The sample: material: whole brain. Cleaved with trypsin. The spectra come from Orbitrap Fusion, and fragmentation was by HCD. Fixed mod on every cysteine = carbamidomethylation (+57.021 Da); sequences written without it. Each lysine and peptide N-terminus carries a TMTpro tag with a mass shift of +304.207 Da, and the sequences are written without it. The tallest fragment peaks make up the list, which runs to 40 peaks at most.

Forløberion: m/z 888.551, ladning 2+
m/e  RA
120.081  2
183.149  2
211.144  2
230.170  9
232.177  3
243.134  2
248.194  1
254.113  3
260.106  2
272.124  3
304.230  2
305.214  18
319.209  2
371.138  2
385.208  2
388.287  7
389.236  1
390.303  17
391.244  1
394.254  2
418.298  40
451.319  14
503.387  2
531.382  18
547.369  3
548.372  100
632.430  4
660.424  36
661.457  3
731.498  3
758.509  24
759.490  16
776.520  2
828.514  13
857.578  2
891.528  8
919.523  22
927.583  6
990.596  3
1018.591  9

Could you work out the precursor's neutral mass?
1775.087 Da, found by subtracting 1.00728 from the m/z and multiplying the difference by 2.

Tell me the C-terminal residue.
Lysine, written K.

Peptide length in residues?
Residue count: 10.

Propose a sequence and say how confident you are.
LLEVCVPLPK, very strong, 99%

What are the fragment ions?
451.319 y1 | 548.372 y2 | 661.457 y3 | 758.509 y4 | 857.578 y5 | 418.298 b1 | 531.382 b2 | 660.424 b3 | 759.490 b4 | 919.523 b5 | 1018.591 b6 | 390.303 a1 | 503.387 a2 | 632.430 a3 | 731.498 a4 | 891.528 a5 | 990.596 a6 | 183.149 internal PL-CO | 211.144 internal PL | 243.134 internal LE | 260.106 internal VC | 305.214 tag ion

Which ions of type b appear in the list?
b1, b2, b3, b4, b5 and b6.

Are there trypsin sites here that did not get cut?
None were missed.

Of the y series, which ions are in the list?
y1, y2, y3, y4 and y5.